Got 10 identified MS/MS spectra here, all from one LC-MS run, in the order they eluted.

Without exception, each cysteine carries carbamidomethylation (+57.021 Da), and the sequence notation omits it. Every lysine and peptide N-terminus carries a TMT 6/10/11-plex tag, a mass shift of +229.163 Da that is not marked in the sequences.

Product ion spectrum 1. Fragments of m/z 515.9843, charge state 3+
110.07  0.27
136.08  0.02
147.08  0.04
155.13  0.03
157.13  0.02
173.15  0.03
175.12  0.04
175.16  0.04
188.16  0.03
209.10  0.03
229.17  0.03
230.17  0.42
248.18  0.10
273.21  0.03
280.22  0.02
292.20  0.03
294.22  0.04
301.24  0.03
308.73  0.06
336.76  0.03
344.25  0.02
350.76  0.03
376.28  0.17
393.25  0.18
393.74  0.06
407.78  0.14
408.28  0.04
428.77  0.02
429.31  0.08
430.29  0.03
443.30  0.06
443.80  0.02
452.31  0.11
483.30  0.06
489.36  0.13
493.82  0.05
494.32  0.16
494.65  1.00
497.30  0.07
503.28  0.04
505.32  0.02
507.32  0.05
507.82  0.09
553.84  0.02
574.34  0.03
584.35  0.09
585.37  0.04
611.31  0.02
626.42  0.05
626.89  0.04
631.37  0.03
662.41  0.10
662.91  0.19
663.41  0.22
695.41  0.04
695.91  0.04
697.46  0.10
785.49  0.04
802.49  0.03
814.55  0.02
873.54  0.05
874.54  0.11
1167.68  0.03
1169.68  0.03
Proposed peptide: M[Oxidation]KDAHLK - fairly high, 90%
Peak annotations: parent-CH4SO^3 = 494.65, whole tag = 230.17, immonium H = 110.07, y1 = 376.28, y2 = 489.36, y4 = 697.46, y3 = 626.42, b3-CH4SO = 785.49, y6^2 = 585.37

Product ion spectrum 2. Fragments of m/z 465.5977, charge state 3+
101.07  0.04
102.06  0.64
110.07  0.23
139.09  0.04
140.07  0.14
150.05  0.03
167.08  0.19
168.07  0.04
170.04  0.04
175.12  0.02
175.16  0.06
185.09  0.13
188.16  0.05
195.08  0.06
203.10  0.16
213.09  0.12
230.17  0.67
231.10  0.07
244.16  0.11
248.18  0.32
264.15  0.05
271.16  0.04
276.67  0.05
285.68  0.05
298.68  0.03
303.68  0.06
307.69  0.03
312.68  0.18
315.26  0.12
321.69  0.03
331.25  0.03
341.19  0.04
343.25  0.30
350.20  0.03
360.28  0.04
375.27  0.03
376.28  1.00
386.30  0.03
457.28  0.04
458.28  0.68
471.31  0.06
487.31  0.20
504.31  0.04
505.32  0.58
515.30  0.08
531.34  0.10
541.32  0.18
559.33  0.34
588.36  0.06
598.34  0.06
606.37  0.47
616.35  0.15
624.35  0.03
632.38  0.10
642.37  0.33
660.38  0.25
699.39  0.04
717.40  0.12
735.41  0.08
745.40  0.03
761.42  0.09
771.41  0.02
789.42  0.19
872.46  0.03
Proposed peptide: LDTTETEK - high, 99%
Peak annotations: y1 = 376.28, b2 = 458.28, whole tag = 230.17, immonium E = 102.06, y2 = 505.32, y3 = 606.37, b3 = 559.33, b4-H2O = 642.37, b1 = 343.25, b4 = 660.38, y2-H2O = 487.31, b5 = 789.42, b3-H2O = 541.32, internal TT = 203.10, internal TT-H2O = 185.09, a1 = 315.26, y4-H2O = 717.40, internal TE-H2O = 213.09, y2-H2O^2 = 244.16, a3 = 531.34, a4 = 632.38, a5 = 761.42, y4 = 735.41, internal TE = 231.10, y3-H2O = 588.36, b6-H2O = 872.46, b5-H2O = 771.41

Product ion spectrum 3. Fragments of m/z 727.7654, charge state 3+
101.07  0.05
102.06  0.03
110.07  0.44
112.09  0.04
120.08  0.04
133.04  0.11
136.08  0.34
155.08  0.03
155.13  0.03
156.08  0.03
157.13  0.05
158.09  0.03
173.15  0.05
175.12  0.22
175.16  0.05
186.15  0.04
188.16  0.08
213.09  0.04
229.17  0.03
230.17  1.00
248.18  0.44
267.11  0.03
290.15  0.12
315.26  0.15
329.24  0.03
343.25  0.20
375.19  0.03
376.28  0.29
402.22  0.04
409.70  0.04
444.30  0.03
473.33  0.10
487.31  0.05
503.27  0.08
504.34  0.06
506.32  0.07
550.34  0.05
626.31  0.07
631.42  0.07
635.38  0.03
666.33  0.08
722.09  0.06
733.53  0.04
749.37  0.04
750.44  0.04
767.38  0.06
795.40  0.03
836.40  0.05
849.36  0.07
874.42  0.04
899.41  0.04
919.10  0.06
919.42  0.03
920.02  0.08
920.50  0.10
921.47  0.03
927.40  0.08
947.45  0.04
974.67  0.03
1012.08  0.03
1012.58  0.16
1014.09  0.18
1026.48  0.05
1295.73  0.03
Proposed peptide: IYGNQDTSVQLKK - high, 99%
Peak annotations: whole tag = 230.17, immonium Y = 136.08, y1 = 376.28, b1 = 343.25, a1 = 315.26, y12^2 = 920.02, y7^2 = 631.42, b2 = 506.32, parent-NH3^3 = 722.09, immonium Q = 101.07, y2 = 733.53, y4 = 974.67

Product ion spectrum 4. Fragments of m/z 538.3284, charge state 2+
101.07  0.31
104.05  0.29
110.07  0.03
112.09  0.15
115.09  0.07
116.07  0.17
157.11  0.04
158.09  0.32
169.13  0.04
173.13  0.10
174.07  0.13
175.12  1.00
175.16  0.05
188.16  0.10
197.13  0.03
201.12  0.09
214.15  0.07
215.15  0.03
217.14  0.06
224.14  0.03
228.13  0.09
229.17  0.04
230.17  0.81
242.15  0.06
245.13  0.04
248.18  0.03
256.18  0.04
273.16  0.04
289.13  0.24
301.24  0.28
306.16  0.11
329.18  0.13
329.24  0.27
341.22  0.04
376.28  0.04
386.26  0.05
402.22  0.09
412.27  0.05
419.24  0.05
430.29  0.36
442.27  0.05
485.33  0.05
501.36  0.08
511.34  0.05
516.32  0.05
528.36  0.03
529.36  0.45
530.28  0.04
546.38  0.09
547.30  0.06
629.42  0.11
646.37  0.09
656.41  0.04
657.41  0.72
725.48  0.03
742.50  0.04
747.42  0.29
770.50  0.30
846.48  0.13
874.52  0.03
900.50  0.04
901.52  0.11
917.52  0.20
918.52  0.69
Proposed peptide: VTVQLMR - high, 99%
Peak annotations: y1 = 175.12, whole tag = 230.17, b4 = 657.41, b3 = 529.36, b2 = 430.29, y1-NH3 = 158.09, immonium Q = 101.07, b5 = 770.50, immonium M = 104.05, y6 = 747.42, a1 = 301.24, b1 = 329.24, y2-NH3 = 289.13, immonium R-NH3 = 112.09, y2 = 306.16, a4 = 629.42, internal TV-CO = 173.13, y3-NH3 = 402.22, internal VQ = 228.13, internal TV = 201.12, y5 = 646.37, a3 = 501.36, internal QL-CO = 214.15, internal QL = 242.15, internal LM-CO = 217.14, y4 = 547.30, y3 = 419.24, internal TVQL = 442.27, b2-H2O = 412.27, b3-H2O = 511.34, internal VQL = 341.22, a5 = 742.50, y1-H2O = 157.11, internal LM = 245.13, y4-NH3 = 530.28

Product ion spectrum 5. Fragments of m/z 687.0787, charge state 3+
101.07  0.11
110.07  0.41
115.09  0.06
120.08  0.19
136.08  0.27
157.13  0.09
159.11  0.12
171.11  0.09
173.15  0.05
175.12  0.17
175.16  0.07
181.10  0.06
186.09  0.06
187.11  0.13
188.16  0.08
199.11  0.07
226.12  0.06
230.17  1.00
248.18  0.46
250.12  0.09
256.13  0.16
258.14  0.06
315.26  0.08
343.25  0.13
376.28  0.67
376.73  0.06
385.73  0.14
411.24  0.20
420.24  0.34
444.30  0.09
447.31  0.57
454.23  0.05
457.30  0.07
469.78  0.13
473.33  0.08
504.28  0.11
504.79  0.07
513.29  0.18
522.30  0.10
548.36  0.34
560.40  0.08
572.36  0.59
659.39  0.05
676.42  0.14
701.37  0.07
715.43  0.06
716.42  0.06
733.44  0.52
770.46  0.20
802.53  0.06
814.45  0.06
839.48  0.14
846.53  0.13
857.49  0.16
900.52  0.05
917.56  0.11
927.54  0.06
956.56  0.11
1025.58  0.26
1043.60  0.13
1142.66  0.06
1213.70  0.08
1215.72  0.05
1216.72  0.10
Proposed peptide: LTQPTSVSVALGQTAK - high, 99%
Peak annotations: whole tag = 230.17, y1 = 376.28, b3 = 572.36, y2 = 447.31, y5 = 733.44, y3 = 548.36, b8-H2O = 1025.58, b5 = 770.46, b6 = 857.49, b6-H2O = 839.48, y4 = 676.42, b1 = 343.25, internal SV = 187.11, y6 = 846.53, b8 = 1043.60, internal SV-CO = 159.11, b7 = 956.56, immonium Q = 101.07, y7 = 917.56, b2 = 444.30, internal VA = 171.11, a1 = 315.26, b10 = 1213.70, internal PT = 199.11, y5-NH3 = 716.42, internal PT-H2O = 181.10, internal GQ = 186.09, internal QP = 226.12, y5-H2O = 715.43, internal SVA = 258.14, b9 = 1142.66, y4-NH3 = 659.39

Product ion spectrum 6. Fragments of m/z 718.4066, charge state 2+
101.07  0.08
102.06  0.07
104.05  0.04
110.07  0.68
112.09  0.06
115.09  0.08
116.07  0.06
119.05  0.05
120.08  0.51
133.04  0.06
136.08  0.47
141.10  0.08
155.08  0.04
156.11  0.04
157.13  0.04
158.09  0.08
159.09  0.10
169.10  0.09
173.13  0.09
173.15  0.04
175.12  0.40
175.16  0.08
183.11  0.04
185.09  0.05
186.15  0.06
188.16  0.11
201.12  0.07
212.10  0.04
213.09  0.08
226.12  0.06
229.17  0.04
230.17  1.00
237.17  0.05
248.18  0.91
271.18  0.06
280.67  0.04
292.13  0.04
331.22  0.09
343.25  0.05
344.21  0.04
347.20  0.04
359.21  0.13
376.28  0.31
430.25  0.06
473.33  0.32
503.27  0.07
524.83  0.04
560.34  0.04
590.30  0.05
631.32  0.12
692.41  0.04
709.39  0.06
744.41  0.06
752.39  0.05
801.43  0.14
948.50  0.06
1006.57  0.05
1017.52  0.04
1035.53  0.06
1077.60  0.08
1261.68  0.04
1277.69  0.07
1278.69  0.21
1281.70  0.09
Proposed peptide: EASNLGFSLLR - high, 99%
Peak annotations: whole tag = 230.17, immonium F = 120.08, y1 = 175.12, b6 = 801.43, b1 = 359.21, b4 = 631.32, a1 = 331.22, y1-NH3 = 158.09, y10 = 1077.60, immonium E = 102.06, parent-H2O^2 = 709.39, y2-NH3 = 271.18, b5 = 744.41, b8 = 1035.53, b2 = 430.25, immonium R-NH3 = 112.09, b7 = 948.50, y9 = 1006.57, y6 = 692.41, internal GFS = 292.13, b8-H2O = 1017.52

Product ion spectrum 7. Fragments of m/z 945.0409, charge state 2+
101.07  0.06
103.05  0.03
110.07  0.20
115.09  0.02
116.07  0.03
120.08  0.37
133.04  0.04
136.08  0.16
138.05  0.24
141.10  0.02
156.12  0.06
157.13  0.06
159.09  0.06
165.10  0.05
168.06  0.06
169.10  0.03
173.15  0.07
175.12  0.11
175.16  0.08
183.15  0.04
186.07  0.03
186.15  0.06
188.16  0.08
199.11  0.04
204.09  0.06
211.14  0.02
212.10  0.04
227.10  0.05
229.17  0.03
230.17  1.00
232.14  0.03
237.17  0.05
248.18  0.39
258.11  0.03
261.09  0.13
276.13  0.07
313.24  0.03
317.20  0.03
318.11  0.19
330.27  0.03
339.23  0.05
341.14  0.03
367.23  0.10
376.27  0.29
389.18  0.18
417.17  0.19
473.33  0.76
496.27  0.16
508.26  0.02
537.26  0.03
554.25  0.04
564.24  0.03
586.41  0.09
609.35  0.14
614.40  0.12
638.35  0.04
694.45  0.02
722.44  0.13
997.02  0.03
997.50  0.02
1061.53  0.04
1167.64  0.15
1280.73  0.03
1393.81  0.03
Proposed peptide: HELLPNLNDLVAVGR - high, 99%
Peak annotations: whole tag = 230.17, immonium H = 110.07, b2 = 496.27, y11 = 1167.64, b3 = 609.35, b4 = 722.44, y6 = 614.40, y1 = 175.12, b1 = 367.23, a1 = 339.23, b9^2 = 638.35, y12 = 1280.73, y13 = 1393.81, y2 = 232.14

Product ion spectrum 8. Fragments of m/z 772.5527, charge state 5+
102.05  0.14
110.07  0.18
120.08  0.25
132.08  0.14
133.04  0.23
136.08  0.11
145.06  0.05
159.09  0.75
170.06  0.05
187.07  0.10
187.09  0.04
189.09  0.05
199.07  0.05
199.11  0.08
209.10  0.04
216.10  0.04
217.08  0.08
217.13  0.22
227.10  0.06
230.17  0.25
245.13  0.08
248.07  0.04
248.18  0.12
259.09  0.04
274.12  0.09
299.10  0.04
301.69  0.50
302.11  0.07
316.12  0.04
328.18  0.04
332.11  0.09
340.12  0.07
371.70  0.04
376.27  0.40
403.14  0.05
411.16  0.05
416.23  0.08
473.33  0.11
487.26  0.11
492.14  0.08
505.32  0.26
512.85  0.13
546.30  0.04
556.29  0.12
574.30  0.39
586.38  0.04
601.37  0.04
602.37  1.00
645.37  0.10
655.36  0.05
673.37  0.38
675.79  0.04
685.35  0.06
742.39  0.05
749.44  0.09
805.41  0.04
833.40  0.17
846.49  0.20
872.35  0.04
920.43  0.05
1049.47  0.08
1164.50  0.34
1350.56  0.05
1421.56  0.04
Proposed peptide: GEASVCSEDWESGEEFTCTVAHSDLPFPEK - fairly high, 90%
Peak annotations: y3 = 602.37, immonium W = 159.09, y3^2 = 301.69, y1 = 376.27, b4 = 574.30, b5 = 673.37, b9 = 1164.50, y2 = 505.32, whole tag = 230.17, immonium F = 120.08, immonium C(cam) = 133.04, internal PF-CO = 217.13, y5 = 846.49, immonium H = 110.07, b6 = 833.40, immonium E = 102.05, b4-H2O = 556.29, b3 = 487.26, internal GE = 187.07, a5 = 645.37, y4 = 749.44, internal SED = 332.11, internal DW-CO = 274.12, internal CSED = 492.14, internal SE = 217.08, internal PE-CO = 199.11, b8 = 1049.47, b2 = 416.23, internal PF = 245.13, internal DW = 302.11, internal HSD = 340.12, internal PE = 227.10, internal SE-H2O = 199.07, internal AHSD = 411.16, internal SG = 145.06, internal ESGE = 403.14, internal SE-CO = 189.09, b7 = 920.43, b5-H2O = 655.36, internal AH = 209.10, a4 = 546.30, internal CS = 248.07, internal EE = 259.09

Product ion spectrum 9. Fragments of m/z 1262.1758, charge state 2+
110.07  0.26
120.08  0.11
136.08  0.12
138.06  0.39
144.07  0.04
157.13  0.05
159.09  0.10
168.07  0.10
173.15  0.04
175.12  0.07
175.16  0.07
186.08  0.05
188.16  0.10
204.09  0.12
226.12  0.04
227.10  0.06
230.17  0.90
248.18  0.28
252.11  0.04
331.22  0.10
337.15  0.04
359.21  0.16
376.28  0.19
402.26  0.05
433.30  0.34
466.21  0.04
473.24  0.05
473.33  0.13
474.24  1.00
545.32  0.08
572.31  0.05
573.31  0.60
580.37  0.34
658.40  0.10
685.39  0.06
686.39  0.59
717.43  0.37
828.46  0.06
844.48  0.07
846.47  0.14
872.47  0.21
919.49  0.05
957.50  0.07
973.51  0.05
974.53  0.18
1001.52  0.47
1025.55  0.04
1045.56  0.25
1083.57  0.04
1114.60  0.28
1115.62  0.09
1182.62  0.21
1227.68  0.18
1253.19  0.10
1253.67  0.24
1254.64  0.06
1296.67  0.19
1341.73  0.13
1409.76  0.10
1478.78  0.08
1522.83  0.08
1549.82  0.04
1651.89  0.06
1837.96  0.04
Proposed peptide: EDVIWELLNHAQEHFGK - high, 99%
Peak annotations: b2 = 474.24, whole tag = 230.17, b3 = 573.31, b4 = 686.39, b6 = 1001.52, y4 = 717.43, y2 = 433.30, y3 = 580.37, b7 = 1114.60, immonium H = 110.07, y7 = 1045.56, parent-NH3^2 = 1253.67, b5 = 872.47, y8 = 1182.62, y1 = 376.28, y9 = 1296.67, b8 = 1227.68, y6 = 974.53, b1 = 359.21, y5 = 846.47, b9 = 1341.73, immonium F = 120.08, y10 = 1409.76, a1 = 331.22, a4 = 658.40, immonium W = 159.09, a3 = 545.32, y11 = 1522.83, b10 = 1478.78, a5 = 844.48, y6-NH3 = 957.50, y5-H2O = 828.46, y12 = 1651.89, y13^2 = 919.49, internal NH = 252.11, y13 = 1837.96, b11 = 1549.82

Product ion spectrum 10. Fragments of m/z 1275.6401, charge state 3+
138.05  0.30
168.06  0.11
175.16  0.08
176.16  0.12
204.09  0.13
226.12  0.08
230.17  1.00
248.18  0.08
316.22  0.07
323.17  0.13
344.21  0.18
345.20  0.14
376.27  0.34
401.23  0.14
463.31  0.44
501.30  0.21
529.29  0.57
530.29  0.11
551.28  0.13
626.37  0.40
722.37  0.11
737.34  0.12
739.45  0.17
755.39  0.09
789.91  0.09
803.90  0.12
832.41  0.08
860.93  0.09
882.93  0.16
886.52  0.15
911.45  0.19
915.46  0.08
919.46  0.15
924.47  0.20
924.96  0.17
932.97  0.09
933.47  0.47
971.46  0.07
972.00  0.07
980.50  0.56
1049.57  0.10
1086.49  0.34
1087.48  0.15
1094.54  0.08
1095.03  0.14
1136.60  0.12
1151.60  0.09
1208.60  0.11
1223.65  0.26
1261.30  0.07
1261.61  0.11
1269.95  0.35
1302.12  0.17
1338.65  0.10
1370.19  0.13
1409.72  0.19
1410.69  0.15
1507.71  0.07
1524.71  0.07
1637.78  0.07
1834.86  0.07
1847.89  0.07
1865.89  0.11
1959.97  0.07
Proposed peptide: NGQPESEDKYGTTPPQLDADSSYFLYSK - high, 99%
Peak annotations: whole tag = 230.17, b3 = 529.29, y15^2 = 980.50, b13^2 = 933.47, y2 = 463.31, y3 = 626.37, parent-NH3^3 = 1269.95, b8 = 1086.49, y1 = 376.27, y8 = 1223.65, a3 = 501.30, b13-H2O^2 = 924.47, y10 = 1409.72, b1 = 344.21, y4 = 739.45, b13-NH3^2 = 924.96, b12^2 = 882.93, y5 = 886.52, b2 = 401.23, internal PPQ = 323.17, internal PPQLD = 551.28, y7 = 1136.60, b10^2 = 803.90, b18^2 = 1208.60, b9^2 = 722.37, y6 = 1049.57, b5 = 755.39, b11^2 = 832.41, internal QP = 226.12, internal PESEDK = 915.46, b16^2 = 1094.54, y11-NH3 = 1507.71, y15 = 1959.97, b7 = 971.46, y15-NH3^2 = 972.00, a1 = 316.22, b13-H2O = 1847.89

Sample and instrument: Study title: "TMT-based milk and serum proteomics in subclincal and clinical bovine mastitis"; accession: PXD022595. Biological source: Bos taurus. BCA protein assay; 35 µg protein reduced (DTT), alkylated (IAA), acetone-precipitated, trypsin-digested; TMT sixplex labelling with pooled internal standard; DDA LC-MS/MS on Q Exactive. Recorded for this sample: material: serum. For digestion, trypsin was used. The peptides were measured on Q Exactive.